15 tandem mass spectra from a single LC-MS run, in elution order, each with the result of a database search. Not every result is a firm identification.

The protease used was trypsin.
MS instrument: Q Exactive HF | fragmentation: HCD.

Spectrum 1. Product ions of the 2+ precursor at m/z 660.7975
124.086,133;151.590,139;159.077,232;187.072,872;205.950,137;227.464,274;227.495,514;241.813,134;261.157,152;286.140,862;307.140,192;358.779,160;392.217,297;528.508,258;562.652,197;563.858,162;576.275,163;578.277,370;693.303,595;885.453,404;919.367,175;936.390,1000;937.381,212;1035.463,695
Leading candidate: DAVVNEN[Deamidated]GESGTK (prob. 0.99)
Mods: deamidation on N7 | Intensity explained: 61% | Precursor neutral mass: 1319.580 Da
Annotation:
- 159.077: a2
- 187.072: b2
- 286.140: b3
- 392.217: y4
- 578.277: y6
- 693.303: y7
- 919.367: y9-NH3
- 936.390: y9
- 1035.463: y10

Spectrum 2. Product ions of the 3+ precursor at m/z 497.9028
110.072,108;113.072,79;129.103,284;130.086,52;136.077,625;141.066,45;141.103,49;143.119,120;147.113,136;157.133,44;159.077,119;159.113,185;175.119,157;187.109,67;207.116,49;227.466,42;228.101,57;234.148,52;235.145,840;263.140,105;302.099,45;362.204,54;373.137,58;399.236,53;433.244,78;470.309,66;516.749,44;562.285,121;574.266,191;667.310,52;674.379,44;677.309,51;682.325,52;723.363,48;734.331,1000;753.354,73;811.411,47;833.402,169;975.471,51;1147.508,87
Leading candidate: GTSVDGD[Carbamidomethyl]EELERK (prob. 0.40); alternatively GTSVDGDE[Carbamidomethyl]ELERK (prob. 0.25)
The peaks do not settle the modification site.
Precursor neutral mass: 1490.687 Da
Annotation under the best match:
- 129.103: y1-H2O
- 130.086: y1-NH3
- 141.066: b2-H2O
- 147.113: y1
- 159.077: b2
- 228.101: b3-H2O
- 516.749: y8++
- 574.266: y9++
- 667.310: y11++
- 674.379: y5
- 975.471: y7
- 1147.508: y9

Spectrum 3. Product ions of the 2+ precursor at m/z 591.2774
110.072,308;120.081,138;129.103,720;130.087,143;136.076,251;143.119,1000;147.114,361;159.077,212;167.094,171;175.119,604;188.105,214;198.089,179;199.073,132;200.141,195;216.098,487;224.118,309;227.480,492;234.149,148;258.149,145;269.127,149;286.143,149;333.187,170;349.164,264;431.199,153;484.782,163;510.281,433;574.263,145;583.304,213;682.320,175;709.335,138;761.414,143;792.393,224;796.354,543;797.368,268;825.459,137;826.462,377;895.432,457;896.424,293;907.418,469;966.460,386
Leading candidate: NTAVNYE[Carbamidomethyl]GTR (prob. 0.70)
Precursor neutral mass: 1180.540 Da
Annotation:
- 136.076: imm. Y
- 175.119: y1
- 188.105: a2
- 198.089: b2-H2O
- 199.073: b2-NH3
- 216.098: b2
- 269.127: b3-H2O
- 333.187: y3
- 682.320: y5
- 796.354: y6
- 895.432: y7
- 966.460: y8

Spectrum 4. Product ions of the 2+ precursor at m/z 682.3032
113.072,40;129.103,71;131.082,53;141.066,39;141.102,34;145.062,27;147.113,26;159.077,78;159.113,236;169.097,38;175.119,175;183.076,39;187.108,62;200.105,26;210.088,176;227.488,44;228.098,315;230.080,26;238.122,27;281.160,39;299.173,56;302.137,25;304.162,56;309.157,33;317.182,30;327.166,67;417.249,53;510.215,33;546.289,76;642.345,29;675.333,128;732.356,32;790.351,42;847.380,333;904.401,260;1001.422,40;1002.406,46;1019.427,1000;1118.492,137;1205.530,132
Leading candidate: GTSVDGD[Carbamidomethyl]EELER (prob. 0.35); alternatively GTSVD[Carbamidomethyl]GDEELER (prob. 0.30); alternatively GTSVDGDE[Carbamidomethyl]ELER (prob. 0.05)
The peaks do not settle the modification site.
Precursor neutral mass: 1362.592 Da
Annotation under the best match:
- 131.082: a2
- 141.066: b2-H2O
- 159.077: b2
- 159.113: internal SV-CO
- 169.097: internal SV-H2O
- 175.119: y1
- 187.108: internal SV
- 228.098: b3-H2O
- 302.137: internal SVD
- 304.162: y2
- 327.166: b4-H2O
- 417.249: y3
- 510.215: y8++
- 546.289: y4
- 675.333: y5
- 847.380: y6
- 904.401: y7
- 1001.422: y8-H2O
- 1002.406: y8-NH3
- 1019.427: y8
- 1118.492: y9
- 1205.530: y10

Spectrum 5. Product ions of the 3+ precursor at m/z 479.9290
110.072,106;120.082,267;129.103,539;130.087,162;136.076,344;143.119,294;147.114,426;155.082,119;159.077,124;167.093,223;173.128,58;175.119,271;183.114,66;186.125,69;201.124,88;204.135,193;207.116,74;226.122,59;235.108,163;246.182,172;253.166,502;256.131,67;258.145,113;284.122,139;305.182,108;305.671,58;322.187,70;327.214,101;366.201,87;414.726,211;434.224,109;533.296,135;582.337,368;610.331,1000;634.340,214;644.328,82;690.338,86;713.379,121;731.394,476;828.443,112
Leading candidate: [Carbamidomethyl]-LRPGEPPTVESAK (prob. 0.60); alternatively LRPGE[Carbamidomethyl]PPTVESAK (prob. 0.10)
The peaks do not settle the modification site.
Precursor neutral mass: 1436.765 Da
Annotation under the best match:
- 129.103: y1-H2O
- 130.087: y1-NH3
- 143.119: a1
- 147.114: y1
- 155.082: internal PG
- 159.077: internal SA
- 201.124: y2-NH3
- 258.145: y5-H2O++
- 284.122: internal PGE
- 305.182: y3
- 305.671: b5++
- 327.214: b2
- 366.201: y7++
- 414.726: y8++
- 434.224: y4
- 533.296: y5
- 582.337: a5
- 610.331: b5
- 634.340: y6
- 713.379: y7-H2O
- 731.394: y7
- 828.443: y8

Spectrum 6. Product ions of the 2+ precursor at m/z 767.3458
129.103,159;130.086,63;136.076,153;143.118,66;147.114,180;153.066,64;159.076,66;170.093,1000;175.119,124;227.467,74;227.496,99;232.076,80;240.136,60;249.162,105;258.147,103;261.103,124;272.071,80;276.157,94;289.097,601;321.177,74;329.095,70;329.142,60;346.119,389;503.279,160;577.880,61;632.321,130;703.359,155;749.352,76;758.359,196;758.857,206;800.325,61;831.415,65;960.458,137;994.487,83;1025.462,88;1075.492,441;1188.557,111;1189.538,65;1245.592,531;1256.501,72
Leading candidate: [Carbamyl]-NMGIDEQAEQVEK (prob. 0.60)
Precursor neutral mass: 1532.677 Da
Annotation:
- 129.103: y1-H2O
- 130.086: y1-NH3
- 147.114: y1
- 258.147: y2-H2O
- 261.103: a2
- 272.071: b2-NH3
- 276.157: y2
- 289.097: b2
- 329.095: b3-NH3
- 329.142: internal EQA
- 346.119: b3
- 503.279: y4
- 632.321: y5
- 703.359: y6
- 831.415: y7
- 960.458: y8
- 1075.492: y9
- 1188.557: y10
- 1245.592: y11

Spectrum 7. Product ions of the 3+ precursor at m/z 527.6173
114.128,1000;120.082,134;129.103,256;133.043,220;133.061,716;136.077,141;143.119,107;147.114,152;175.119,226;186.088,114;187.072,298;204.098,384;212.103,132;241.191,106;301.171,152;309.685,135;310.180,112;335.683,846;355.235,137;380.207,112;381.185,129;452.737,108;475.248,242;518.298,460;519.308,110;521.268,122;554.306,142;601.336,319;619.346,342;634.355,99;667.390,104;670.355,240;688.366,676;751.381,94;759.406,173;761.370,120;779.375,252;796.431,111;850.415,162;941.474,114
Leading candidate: KETLNAQEIEHLR (prob. 0.85)
Mods: none | Intensity explained: 6% | Precursor neutral mass: 1579.830 Da | Termini: one end was not made by the enzyme
Annotation:
- 175.119: y1
- 554.306: y4
- 667.390: y5
- 796.431: y6

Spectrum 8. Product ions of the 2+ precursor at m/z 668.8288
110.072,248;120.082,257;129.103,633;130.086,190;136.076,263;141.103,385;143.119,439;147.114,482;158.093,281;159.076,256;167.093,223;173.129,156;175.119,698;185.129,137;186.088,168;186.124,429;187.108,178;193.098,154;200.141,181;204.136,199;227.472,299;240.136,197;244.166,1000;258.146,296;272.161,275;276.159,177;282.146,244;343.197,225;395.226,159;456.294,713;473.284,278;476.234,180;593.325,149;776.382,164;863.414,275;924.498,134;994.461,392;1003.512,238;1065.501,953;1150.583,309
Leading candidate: [Carbamidomethyl]-TIAMSSTDGLQR (prob. 0.80)
Precursor neutral mass: 1335.643 Da
Annotation:
- 158.093: y1-NH3
- 159.076: b1
- 175.119: y1
- 244.166: a2
- 272.161: b2
- 343.197: b3
- 473.284: y4
- 776.382: y7
- 863.414: y8
- 994.461: y9
- 1065.501: y10

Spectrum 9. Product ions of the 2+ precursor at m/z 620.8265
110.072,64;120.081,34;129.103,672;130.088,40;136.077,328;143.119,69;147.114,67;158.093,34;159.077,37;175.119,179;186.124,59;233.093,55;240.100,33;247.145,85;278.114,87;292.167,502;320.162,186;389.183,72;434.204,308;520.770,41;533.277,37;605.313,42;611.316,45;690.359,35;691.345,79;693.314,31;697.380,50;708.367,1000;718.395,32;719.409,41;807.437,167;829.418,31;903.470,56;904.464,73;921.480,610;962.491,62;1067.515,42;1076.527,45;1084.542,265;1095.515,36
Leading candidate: [Carbamidomethyl]-VYNVPTAYTR (prob. 0.75)
Precursor neutral mass: 1239.638 Da
Annotation:
- 129.103: a1
- 136.077: imm. Y
- 158.093: y1-NH3
- 175.119: y1
- 278.114: internal YN
- 292.167: a2
- 320.162: b2
- 434.204: b3
- 533.277: b4
- 611.316: y5
- 690.359: y6-H2O
- 691.345: y6-NH3
- 708.367: y6
- 807.437: y7
- 903.470: y8-H2O
- 921.480: y8
- 1067.515: y9-NH3
- 1084.542: y9

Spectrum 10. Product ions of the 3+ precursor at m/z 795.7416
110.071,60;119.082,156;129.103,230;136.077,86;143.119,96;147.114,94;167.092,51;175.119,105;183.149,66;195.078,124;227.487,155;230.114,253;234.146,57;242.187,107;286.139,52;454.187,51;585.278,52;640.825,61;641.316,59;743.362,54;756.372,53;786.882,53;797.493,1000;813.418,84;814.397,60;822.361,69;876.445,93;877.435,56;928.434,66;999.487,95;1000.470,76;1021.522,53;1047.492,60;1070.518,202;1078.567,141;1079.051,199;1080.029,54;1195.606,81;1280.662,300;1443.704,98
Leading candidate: TQN[Deamidated]GLGELKYPLAADTNHQVSK (prob. 0.70)
Precursor neutral mass: 2384.203 Da
Annotation:
- 110.071: imm. H
- 129.103: y1-H2O
- 136.077: imm. Y
- 147.114: y1
- 230.114: b2
- 234.146: y2
- 286.139: internal N[Deamidated]GL
- 640.825: y12++
- 813.418: y7
- 814.397: b8
- 928.434: y8
- 999.487: y9
- 1070.518: y10
- 1078.567: y20++
- 1280.662: y12
- 1443.704: y13

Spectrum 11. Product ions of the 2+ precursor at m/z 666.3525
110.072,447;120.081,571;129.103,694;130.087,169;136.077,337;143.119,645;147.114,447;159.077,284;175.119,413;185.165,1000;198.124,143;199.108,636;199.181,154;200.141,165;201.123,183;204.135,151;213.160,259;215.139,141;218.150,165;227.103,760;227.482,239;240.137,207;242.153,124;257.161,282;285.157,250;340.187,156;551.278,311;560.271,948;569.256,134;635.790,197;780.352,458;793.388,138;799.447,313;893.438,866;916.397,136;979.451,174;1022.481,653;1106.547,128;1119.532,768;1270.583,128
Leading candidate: VLPELNDE[Carbamidomethyl]FAK (prob. 0.35); alternatively VLPELND[Carbamidomethyl]EFAK (prob. 0.05)
The peaks do not settle the modification site.
Precursor neutral mass: 1330.690 Da
Annotation under the best match:
- 120.081: imm. F
- 129.103: y1-H2O
- 130.087: y1-NH3
- 147.114: y1
- 185.165: a2
- 199.108: internal PE-CO
- 200.141: y2-H2O
- 201.123: y2-NH3
- 213.160: b2
- 218.150: y2
- 227.103: internal PE
- 340.187: internal LPE
- 551.278: y4
- 560.271: y9++
- 569.256: internal PELND
- 780.352: y6
- 893.438: y7
- 1022.481: y8
- 1119.532: y9

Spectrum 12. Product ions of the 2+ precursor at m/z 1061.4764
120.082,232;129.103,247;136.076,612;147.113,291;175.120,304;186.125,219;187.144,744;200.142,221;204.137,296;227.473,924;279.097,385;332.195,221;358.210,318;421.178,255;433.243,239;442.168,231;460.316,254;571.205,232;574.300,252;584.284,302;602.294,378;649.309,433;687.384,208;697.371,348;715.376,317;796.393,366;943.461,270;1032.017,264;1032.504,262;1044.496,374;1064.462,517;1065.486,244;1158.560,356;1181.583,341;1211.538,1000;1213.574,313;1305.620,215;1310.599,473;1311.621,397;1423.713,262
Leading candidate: YDYEQLVFC[Carbamidomethyl]QD[Carbamidomethyl]EASGLK (prob. 0.40); alternatively YDYEQLVFC[Carbamidomethyl]QDE[Carbamidomethyl]ASGLK (prob. 0.25)
The peaks do not settle the modification site.
Precursor neutral mass: 2120.938 Da
Annotation under the best match:
- 120.082: imm. F
- 129.103: y1-H2O
- 136.076: imm. Y
- 147.113: y1
- 279.097: b2
- 442.168: b3
- 571.205: b4
- 1064.462: y9
- 1211.538: y10
- 1310.599: y11
- 1423.713: y12

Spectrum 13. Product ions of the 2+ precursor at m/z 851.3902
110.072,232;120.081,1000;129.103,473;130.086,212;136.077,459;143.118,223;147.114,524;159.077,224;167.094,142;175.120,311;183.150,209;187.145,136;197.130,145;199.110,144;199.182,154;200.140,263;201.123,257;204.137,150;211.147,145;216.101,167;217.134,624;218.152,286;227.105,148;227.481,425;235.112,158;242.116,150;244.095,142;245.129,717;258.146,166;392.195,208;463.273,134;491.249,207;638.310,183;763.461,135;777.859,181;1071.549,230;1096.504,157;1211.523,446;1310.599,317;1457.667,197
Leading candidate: FPFVDANTD[Carbamidomethyl]FSADAK (prob. 0.65)
Precursor neutral mass: 1700.766 Da
Annotation:
- 120.081: imm. F
- 129.103: y1-H2O
- 130.086: y1-NH3
- 147.114: y1
- 159.077: internal SA
- 200.140: y2-H2O
- 201.123: y2-NH3
- 216.101: internal NT
- 217.134: a2
- 218.152: y2
- 235.112: internal FS
- 245.129: b2
- 392.195: b3
- 491.249: y5
- 638.310: y6
- 777.859: y14++
- 1096.504: y10
- 1211.523: b10
- 1310.599: y12
- 1457.667: y13

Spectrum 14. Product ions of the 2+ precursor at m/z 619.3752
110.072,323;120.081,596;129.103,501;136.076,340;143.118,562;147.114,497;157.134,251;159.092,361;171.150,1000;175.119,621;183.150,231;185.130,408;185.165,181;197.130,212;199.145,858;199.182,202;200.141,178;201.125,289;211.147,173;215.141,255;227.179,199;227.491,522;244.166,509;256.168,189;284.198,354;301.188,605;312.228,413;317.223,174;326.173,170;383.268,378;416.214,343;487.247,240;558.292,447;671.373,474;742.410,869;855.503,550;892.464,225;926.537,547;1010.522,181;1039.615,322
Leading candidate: VVIAIALAAD[Carbamidomethyl]PK (prob. 0.75)
Precursor neutral mass: 1236.736 Da
Annotation:
- 129.103: y1-H2O
- 147.114: y1
- 157.134: internal IA-CO
- 171.150: a2
- 185.130: internal IA
- 199.145: b2
- 244.166: y2
- 256.168: internal AIA
- 284.198: internal VIA
- 312.228: b3
- 383.268: b4
- 416.214: y3
- 487.247: y4
- 558.292: y5
- 671.373: y6
- 742.410: y7
- 855.503: y8
- 926.537: y9
- 1039.615: y10

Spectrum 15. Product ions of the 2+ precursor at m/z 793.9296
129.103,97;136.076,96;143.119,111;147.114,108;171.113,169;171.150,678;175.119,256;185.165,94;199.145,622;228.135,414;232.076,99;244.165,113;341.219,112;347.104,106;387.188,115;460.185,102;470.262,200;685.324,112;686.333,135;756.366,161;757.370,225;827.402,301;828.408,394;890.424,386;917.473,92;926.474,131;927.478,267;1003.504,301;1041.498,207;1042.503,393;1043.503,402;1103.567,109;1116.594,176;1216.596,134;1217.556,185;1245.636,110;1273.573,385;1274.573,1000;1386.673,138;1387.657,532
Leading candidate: INLEIIGAETELDR via the M+1 peak (prob. 0.90)
Mods: none | Intensity explained: 20% | Precursor neutral mass: 1585.845 Da (M+1 peak)
Annotation:
- 175.119: y1
- 228.135: b2
- 341.219: b3
- 470.262: b4
- 890.424: y8
- 1003.504: y9
- 1116.594: y10
- 1245.636: y11